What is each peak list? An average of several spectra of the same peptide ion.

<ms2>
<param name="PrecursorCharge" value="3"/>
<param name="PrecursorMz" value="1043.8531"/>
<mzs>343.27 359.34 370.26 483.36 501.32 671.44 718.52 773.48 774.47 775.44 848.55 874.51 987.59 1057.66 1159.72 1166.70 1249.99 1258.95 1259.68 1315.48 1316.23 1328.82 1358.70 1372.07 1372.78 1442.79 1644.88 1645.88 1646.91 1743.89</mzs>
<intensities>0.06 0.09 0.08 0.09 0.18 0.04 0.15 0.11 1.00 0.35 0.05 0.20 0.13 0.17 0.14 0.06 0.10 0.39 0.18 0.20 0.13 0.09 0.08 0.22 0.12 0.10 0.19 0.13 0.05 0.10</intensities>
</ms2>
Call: SSNVLLGESYQAHVSDNGLTALVGPSSSPSR
Confidence: 90%
Modifications: none
Matched intensity: 72%
Order not shown by the fragments: S1-V4, E8-H13, S15-D16, G18-T20, A21-V23, G24-S28, P29-R31
Explained peaks: {"359.34": "y3", "774.47": "y8", "1057.66": "y11", "1328.82": "y14", "1442.79": "y15", "1644.88": "y17", "1743.89": "y18", "1258.95": "y25^2", "1315.48": "y26^2", "1372.07": "y27^2", "501.32": "b5", "671.44": "b7", "370.26": "b4-H2O", "483.36": "b5-H2O", "1358.70": "a13", "1249.99": "y25-H2O^2 or y25-NH3^2", "775.44": "y8 M+1", "1645.88": "y17 M+1"}

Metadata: Sample source (organism): Zea mays. Dissociation method: HCD. Low-resolution MS/MS; allow 0.5 m/z on fragment masses.